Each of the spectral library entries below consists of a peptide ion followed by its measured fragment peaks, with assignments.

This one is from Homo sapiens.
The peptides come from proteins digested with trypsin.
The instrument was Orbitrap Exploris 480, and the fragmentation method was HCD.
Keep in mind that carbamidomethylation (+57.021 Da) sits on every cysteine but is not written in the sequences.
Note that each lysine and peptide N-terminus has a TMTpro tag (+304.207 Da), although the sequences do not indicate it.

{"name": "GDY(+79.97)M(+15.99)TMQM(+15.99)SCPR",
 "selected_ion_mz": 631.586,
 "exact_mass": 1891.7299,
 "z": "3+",
 "Mz": [101.071, 104.053, 109.028, 110.096, 111.044, 114.127, 136.062, 136.075, 140.107, 142.086, 143.154, 145.049, 147.101, 152.056, 157.170, 158.117, 167.081, 175.119, 185.164, 188.091, 205.100, 216.042, 231.079, 250.150, 255.145, 272.171, 289.139, 305.214, 331.108, 343.108, 356.663, 361.118, 429.691, 432.202, 433.176, 434.167, 443.687, 461.688, 470.693, 471.208, 475.686, 477.260, 482.255, 489.201, 507.212, 519.234, 582.914, 602.270, 609.287, 666.268, 713.302, 720.291, 730.328, 777.302, 794.326, 803.331, 861.369, 867.328, 886.365, 924.350, 925.368, 950.363, 962.417, 968.375],
 "abundance": [8, 27, 14, 9, 8, 59, 20, 8, 12, 50, 15, 9, 23, 8, 11, 27, 8, 13, 8, 12, 9, 40, 8, 27, 15, 29, 8, 10, 8, 11, 12, 9, 8, 11, 21, 13, 21, 24, 11, 11, 26, 34, 8, 19, 18, 44, 9, 45, 10, 31, 30, 80, 100, 14, 31, 7, 23, 17, 9, 7, 10, 10, 11, 9],
 "assignment": ["imm(Q)", "imm(M)", "", "", "", "", "", "imm(Y)", "", "", "", "", "", "", "", "", "", "y(1)+", "", "", "", "imm(Y(ph))", "", "", "y(2)-NH3+", "y(2)+", "", "cleaved tag", "", "", "", "", "", "y(3)+", "", "", "", "", "", "", "", "b(2)+", "", "", "", "y(4)+", "", "y(5)-CH4SO+", "", "y(5)+", "", "b(3)+", "y(6)-CH4SO+", "y(6)-NH3+", "y(6)+", "b(4)-CH4SO+", "y(7)-CH4SO+", "b(4)+", "", "", "y(7)+", "b(5)-H2O+", "y(8)-CH4SO+", "b(5)+"]}
Estimated confidence: 99%

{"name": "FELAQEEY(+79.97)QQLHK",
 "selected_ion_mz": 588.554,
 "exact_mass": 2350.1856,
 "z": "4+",
 "Mz": [101.071, 102.055, 110.071, 114.128, 120.081, 142.086, 183.076, 200.103, 216.042, 219.057, 226.283, 230.170, 232.177, 240.098, 241.082, 258.108, 294.693, 305.215, 327.074, 329.145, 351.235, 355.069, 372.096, 388.288, 406.751, 415.264, 424.288, 451.320, 452.283, 470.289, 470.780, 479.796, 483.128, 484.112, 501.139, 511.907, 523.586, 541.924, 553.330, 570.368, 581.326, 594.160, 600.809, 612.170, 613.155, 629.197, 630.181, 656.324, 665.330, 666.414, 694.410, 701.463, 711.446, 720.846, 730.353, 740.229, 765.446, 784.875, 785.365, 785.869, 811.266, 811.881, 829.521, 1413.601],
 "abundance": [18, 16, 11, 5, 4, 3, 3, 4, 15, 11, 3, 4, 4, 3, 6, 4, 10, 10, 3, 2, 3, 5, 9, 6, 2, 4, 4, 29, 21, 2, 5, 3, 10, 4, 6, 4, 5, 3, 10, 3, 100, 2, 11, 6, 4, 5, 2, 7, 8, 11, 54, 13, 3, 11, 4, 3, 26, 2, 6, 8, 3, 6, 3, 4],
 "assignment": ["imm(Q)", "imm(E)", "imm(H)", "", "imm(F)", "", "", "int(AQ)", "imm(Y(ph))", "", "", "", "", "int(QE-H2O)", "", "int(QE)", "y(2)++", "cleaved tag", "", "int(AQE)", "y(3)++", "", "int(Y(+79.97)Q)", "", "y(4)-NH3++", "y(4)++", "a(1)+", "y(1)+", "b(1)+", "", "y(5)-NH3++", "", "int(EY(+79.97)Q-H2O)", "", "int(EY(+79.97)Q)", "", "", "", "a(2)+", "y(2)-H2O+", "b(2)+", "", "y(6)++", "", "", "int(EY(+79.97)QQ)", "int(QEEY(+79.97))", "y(7)-H2O++", "y(7)++", "a(3)+", "b(3)+", "y(3)+", "", "y(8)-H2O++", "", "", "b(4)+", "y(9)-H2O++", "y(9)-NH3++", "y(9)-NH3++ 13C", "", "", "y(4)+", ""]}
Estimated confidence: 99%

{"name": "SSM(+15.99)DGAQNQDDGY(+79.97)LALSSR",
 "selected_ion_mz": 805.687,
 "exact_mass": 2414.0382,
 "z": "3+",
 "Mz": [101.071, 114.128, 175.119, 200.103, 209.055, 216.042, 226.082, 243.108, 244.092, 262.151, 301.058, 304.655, 313.660, 337.114, 339.174, 349.183, 354.140, 358.680, 367.685, 371.174, 380.201, 390.679, 392.246, 394.198, 399.684, 403.204, 412.200, 416.085, 435.114, 435.203, 461.267, 462.267, 479.278, 531.112, 533.304, 626.313, 643.773, 646.387, 677.342, 734.363, 741.340, 764.824, 777.405, 798.361, 841.403, 851.387, 866.471, 869.398, 889.416, 928.426, 933.458, 946.438, 997.457, 1043.454, 1061.465, 1111.499, 1158.482, 1176.492, 1269.516, 1286.541, 1287.523, 1383.556, 1401.566, 1418.593],
 "abundance": [42, 8, 28, 10, 8, 18, 28, 21, 9, 34, 9, 32, 11, 8, 15, 97, 10, 9, 36, 69, 12, 8, 24, 8, 43, 10, 8, 10, 10, 13, 18, 56, 39, 9, 62, 28, 10, 59, 23, 34, 34, 8, 22, 54, 34, 16, 11, 100, 19, 9, 23, 93, 41, 13, 68, 16, 15, 81, 10, 8, 28, 10, 12, 19],
 "assignment": ["imm(Q)", "", "y(1)+", "int(AQ)", "", "imm(Y(ph))", "", "int(QN)", "int(QD)", "y(2)+", "int(GY(+79.97))", "", "", "", "", "y(3)+", "", "", "", "", "", "", "b(1)+", "", "", "", "", "int(DGY(+79.97))", "", "", "b(2)-H2O+", "y(4)+", "b(2)+", "int(DDGY(+79.97))", "y(5)+", "b(3)+", "y(11)-H2O++", "y(6)+", "b(4)-CH4SO+", "b(5)-CH4SO+", "b(4)+", "y(13)-H2O++", "", "b(5)+", "a(6)+", "b(6)-H2O+", "", "b(6)+", "y(7)+", "y(8)-H2O+", "b(7)-CH4SO+", "y(8)+", "b(7)+", "y(9)-H2O+", "y(9)+", "b(8)+", "y(10)-H2O+", "y(10)+", "", "y(11)-H2O+", "y(11)-NH3+", "", "y(12)-NH3+", "y(12)+"]}
Estimated confidence: 99%

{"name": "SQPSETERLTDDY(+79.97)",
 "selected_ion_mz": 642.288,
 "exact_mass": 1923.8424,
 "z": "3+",
 "Mz": [101.071, 102.055, 110.071, 110.096, 112.112, 114.128, 120.081, 136.076, 136.331, 140.107, 142.086, 145.050, 147.102, 155.010, 157.097, 165.048, 185.092, 188.092, 213.087, 216.042, 230.175, 242.114, 262.048, 285.148, 299.135, 304.212, 305.215, 337.564, 341.054, 374.236, 377.075, 392.247, 409.273, 459.300, 468.633, 473.268, 478.166, 504.625, 517.202, 520.304, 544.664, 562.237, 568.666, 601.803, 610.318, 652.861, 689.311, 703.385, 774.896, 787.413, 831.385, 832.409, 862.333, 869.363, 932.432, 960.428, 991.377, 1074.416, 1092.425, 1140.126, 1203.458, 1423.357, 1503.677, 1682.220],
 "abundance": [22, 21, 16, 13, 12, 45, 15, 15, 10, 27, 42, 10, 14, 12, 16, 12, 22, 12, 11, 100, 15, 16, 21, 11, 12, 11, 12, 10, 9, 12, 19, 33, 15, 11, 23, 10, 15, 32, 11, 63, 12, 15, 10, 13, 10, 12, 11, 11, 10, 11, 12, 25, 15, 12, 10, 13, 13, 16, 18, 11, 13, 10, 11, 10],
 "assignment": ["imm(Q)", "imm(E)", "", "", "", "", "", "imm(Y)", "", "", "", "", "", "", "", "", "", "", "", "imm(Y(ph))", "", "", "y(1)+", "", "", "", "cleaved tag", "", "", "", "y(2)+", "b(1)+", "", "", "", "", "", "", "", "b(2)+", "", "", "", "b(8)-NH3++", "b(8)++", "", "", "", "b(11)++", "", "", "b(12)++", "y(6)+", "", "", "", "y(7)+", "y(8)-H2O+", "y(8)+", "", "y(9)-H2O+", "", "", ""]}
Estimated confidence: 99%

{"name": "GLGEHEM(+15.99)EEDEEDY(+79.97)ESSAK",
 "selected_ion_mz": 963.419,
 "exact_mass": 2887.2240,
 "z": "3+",
 "Mz": [101.350, 109.603, 110.071, 114.127, 135.824, 136.061, 159.065, 216.042, 294.630, 330.159, 362.959, 374.118, 377.076, 406.670, 451.319, 464.246, 505.764, 522.356, 533.959, 570.787, 602.285, 609.388, 633.389, 635.308, 661.382, 666.807, 683.212, 692.319, 692.823, 696.420, 713.332, 724.318, 724.822, 757.342, 771.449, 788.838, 798.442, 808.454, 825.467, 826.465, 878.875, 900.491, 927.484, 945.741, 1000.890, 1013.047, 1068.493, 1183.519, 1216.045, 1330.866, 1383.637, 1407.976, 1437.672, 1448.637, 1457.979, 1507.460, 1588.096, 1712.310, 2267.093, 2406.329, 2481.562, 2495.364, 2631.597, 2701.113],
 "abundance": [21, 21, 62, 26, 21, 26, 21, 36, 22, 27, 20, 25, 23, 20, 86, 100, 26, 46, 22, 20, 25, 47, 33, 25, 92, 26, 21, 38, 60, 83, 22, 47, 64, 31, 21, 28, 66, 24, 31, 33, 52, 30, 57, 28, 41, 28, 38, 33, 21, 22, 21, 20, 22, 22, 21, 25, 22, 26, 21, 22, 21, 24, 23, 26],
 "assignment": ["", "", "imm(H)", "", "", "", "", "imm(Y(ph))", "", "", "", "int(EED)", "", "", "y(1)+", "b(6)++", "", "y(2)+", "", "", "b(8)++", "y(3)+", "a(4)+", "", "b(4)+", "b(9)++", "", "", "", "y(4)+", "", "b(10)++", "b(10)++ 13C", "", "", "b(11)++", "b(5)+", "", "y(5)+", "", "", "", "b(6)+", "", "", "", "y(6)+", "y(7)+", "", "", "b(10)-CH4SO+", "", "", "", "", "", "", "", "", "", "", "", "", ""]}
Estimated confidence: 99%